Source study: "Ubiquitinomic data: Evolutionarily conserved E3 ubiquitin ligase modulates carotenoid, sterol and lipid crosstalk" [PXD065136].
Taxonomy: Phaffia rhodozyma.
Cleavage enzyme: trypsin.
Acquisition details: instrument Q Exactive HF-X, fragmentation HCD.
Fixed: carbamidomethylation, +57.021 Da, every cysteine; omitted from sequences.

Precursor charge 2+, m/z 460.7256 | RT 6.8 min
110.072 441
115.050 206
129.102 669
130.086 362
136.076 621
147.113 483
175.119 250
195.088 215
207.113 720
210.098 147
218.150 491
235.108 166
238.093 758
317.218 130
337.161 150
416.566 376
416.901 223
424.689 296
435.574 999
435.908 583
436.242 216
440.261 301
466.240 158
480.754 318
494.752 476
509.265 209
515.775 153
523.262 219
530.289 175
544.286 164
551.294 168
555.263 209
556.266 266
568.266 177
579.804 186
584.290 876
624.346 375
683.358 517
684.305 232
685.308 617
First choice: (carb)-GHVSAGHGR, 0.30
Neutral mass: 919.437 Da
Identified fragments: 175.119 [y1], 584.290 [y6], 683.358 [y7], 238.093 [b2], 337.161 [b3], 210.098 [a2], 110.072 [immonium H]